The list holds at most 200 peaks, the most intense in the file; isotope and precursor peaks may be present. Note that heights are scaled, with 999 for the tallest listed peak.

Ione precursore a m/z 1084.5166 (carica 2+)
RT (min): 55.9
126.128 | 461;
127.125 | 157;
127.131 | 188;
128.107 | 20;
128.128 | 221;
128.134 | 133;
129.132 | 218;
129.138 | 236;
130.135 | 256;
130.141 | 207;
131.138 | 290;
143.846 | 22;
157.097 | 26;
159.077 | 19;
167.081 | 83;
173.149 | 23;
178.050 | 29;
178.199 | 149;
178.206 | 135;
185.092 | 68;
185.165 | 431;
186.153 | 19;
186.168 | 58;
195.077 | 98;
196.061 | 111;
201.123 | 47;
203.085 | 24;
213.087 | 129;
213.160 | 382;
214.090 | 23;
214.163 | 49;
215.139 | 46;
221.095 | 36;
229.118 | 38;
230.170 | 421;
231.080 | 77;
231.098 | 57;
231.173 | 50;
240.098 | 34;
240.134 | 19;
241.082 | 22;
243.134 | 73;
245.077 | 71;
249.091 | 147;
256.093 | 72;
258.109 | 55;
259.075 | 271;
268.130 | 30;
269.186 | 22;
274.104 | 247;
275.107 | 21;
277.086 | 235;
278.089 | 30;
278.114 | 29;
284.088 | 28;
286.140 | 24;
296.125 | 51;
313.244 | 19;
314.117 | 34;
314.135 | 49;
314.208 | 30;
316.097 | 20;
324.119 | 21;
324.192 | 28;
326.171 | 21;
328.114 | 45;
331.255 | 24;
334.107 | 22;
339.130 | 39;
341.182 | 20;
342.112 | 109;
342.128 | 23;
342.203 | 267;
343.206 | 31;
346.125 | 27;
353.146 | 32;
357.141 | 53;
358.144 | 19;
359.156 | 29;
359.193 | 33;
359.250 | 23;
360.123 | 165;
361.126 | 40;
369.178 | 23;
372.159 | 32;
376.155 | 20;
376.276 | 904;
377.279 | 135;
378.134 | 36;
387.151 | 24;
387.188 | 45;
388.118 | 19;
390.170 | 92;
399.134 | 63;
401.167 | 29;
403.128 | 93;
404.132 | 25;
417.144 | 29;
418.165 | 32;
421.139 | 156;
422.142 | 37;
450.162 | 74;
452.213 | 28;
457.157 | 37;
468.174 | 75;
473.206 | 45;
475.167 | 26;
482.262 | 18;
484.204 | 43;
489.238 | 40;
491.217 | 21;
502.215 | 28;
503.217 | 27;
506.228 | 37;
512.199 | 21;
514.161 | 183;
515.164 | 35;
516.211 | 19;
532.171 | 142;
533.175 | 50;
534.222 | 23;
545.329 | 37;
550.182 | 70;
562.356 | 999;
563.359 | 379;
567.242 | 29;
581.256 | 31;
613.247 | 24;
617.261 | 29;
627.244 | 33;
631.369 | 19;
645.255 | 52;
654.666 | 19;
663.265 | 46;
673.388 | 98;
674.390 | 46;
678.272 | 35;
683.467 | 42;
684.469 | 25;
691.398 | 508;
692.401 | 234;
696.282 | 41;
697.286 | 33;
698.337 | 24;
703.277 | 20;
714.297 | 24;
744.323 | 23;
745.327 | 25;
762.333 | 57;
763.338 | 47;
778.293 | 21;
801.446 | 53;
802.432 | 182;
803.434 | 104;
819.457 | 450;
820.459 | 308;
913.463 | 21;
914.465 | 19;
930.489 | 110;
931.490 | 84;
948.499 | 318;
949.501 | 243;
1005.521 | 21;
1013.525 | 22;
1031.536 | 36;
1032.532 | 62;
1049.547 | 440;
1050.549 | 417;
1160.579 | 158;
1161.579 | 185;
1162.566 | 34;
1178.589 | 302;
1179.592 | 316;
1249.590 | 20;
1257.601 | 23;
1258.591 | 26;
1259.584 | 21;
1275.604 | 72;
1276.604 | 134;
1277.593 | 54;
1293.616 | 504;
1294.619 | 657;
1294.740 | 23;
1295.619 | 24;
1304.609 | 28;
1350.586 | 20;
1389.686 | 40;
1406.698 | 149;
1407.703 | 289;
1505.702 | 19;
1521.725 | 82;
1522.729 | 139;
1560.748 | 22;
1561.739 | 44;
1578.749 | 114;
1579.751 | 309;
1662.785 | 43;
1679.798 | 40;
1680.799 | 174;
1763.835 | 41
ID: VLEM[+15.9949]TGDIDETEQEWK[+229.1629]
Conf.: almost certain
Molecular formula: C90[13C]4H147N20[15N]O35S
Theoretical neutral mass: 2167.0194 Da
Mass error: -0.3 ppm
Explained intensity: 77%
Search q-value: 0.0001
Protein match: Cholinesterase (Bche, Q03311)
Position in protein: 558-573
Taxon: Mus musculus
Order not shown by the fragments: V1-L2
Ion assignments: 562.36 (y(2)); 376.28 (y(1)); 1294.62 (y(8) isotope); 691.40 (y(3)); 1293.62 (y(8)); 126.13 (reporter ion); 819.46 (y(4)); 1049.55 (y(6)); 185.17 (a(2)); 230.17 (cleaved tag); 1050.55 (y(6) isotope); 213.16 (b(2)); 563.36 (y(2) isotope); 948.50 (y(5)); 1179.59 (y(7) isotope); 820.46 (y(4) isotope); 1178.59 (y(7)); 131.14 (reporter ion); 259.08 (internal EM[+15.9949]-H2O); 342.20 (b(3)); 130.14 (reporter ion); 274.10 (internal TGD); 949.50 (y(5) isotope); 129.14 (reporter ion); 277.09 (internal EM[+15.9949]); 692.40 (y(3) isotope); 128.13 (reporter ion); 129.13 (reporter ion); 130.14 (reporter ion); 127.13 (reporter ion); 1161.58 (y(7)-H2O isotope); 802.43 (y(4)-NH3); 360.12 (internal EM[+15.9949]T-H2O); 1160.58 (y(7)-H2O); 127.13 (reporter ion); 421.14 (internal M[+15.9949]TGD); 1406.70 (y(9)); 249.09 (internal M[+15.9949]T); 1522.73 (y(10) isotope); 377.28 (y(1) isotope); 128.13 (reporter ion); 213.09 (internal ET-H2O); 1578.75 (y(11)); 930.49 (y(5)-H2O); 803.43 (y(4)-NH3 isotope); 673.39 (y(3)-H2O); 390.17 (internal LEM[+15.9949]); 931.49 (y(5)-H2O isotope); 1521.73 (y(10)); 231.08 (internal M[+15.9949]T-H2O); 243.13 (internal LE); 256.09 (internal TGD-H2O); 1275.60 (y(8)-H2O); 245.08 (internal DE); 186.17 (a(2) isotope); 231.10 (internal ET); 762.33 (b(7)); 258.11 (internal EQ); 801.45 (y(4)-H2O); 231.17 (cleaved tag isotope); 214.16 (b(2) isotope); 763.34 (b(7) isotope); 201.12 (internal DI-CO); 215.14 (internal LE-CO); 674.39 (y(3)-H2O isotope); 328.11 (internal DET-H2O); 387.19 (internal TGDI); 1662.79 (y(12)-NH3); 361.13 (internal EM[+15.9949]T-H2O isotope); 1389.69 (y(9)-NH3); 489.24 (b(4)); 1679.80 (y(12)); 229.12 (internal DI); 545.33 (y(2)-NH3); 422.14 (internal M[+15.9949]TGD isotope); 221.10 (internal M[+15.9949]T-CO); 378.13 (internal EM[+15.9949]T); 1031.54 (y(6)-H2O); 240.10 (internal EQ-H2O); 372.16 (internal LEM[+15.9949]-H2O); 343.21 (b(3) isotope); 278.09 (internal EM[+15.9949] isotope); 314.21 (a(3)); 359.16 (internal TEQ); 401.17 (internal GDID); 324.19 (b(3)-H2O); 346.13 (internal DET); 475.17 (internal DETE); 1295.62 (y(8) 2nd isotope); 387.15 (internal EQE); 698.34 (b(7)-CH4SO); 286.14 (internal GDI); 744.32 (b(7)-H2O); 359.25 (y(1)-NH3); 214.09 (internal ET-H2O isotope); 1560.75 (y(11)-H2O); 275.11 (internal TGD isotope); 491.22 (internal LEM[+15.9949]T); 159.08 (internal TG)

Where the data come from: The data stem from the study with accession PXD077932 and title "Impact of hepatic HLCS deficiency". In terms of species, the sample is from Mus musculus. Conditions of this sample: run type: fraction series; material: liver; genotype: Hlcs floxed; time: 24 h fasted; tmt mix: eGFP-injected control and iCre-injected Hlcs liver knockout; fraction: 5. Peptides were generated by digestion with trypsin. Fragmentation by HCD; spectra measured on Orbitrap Fusion Lumos.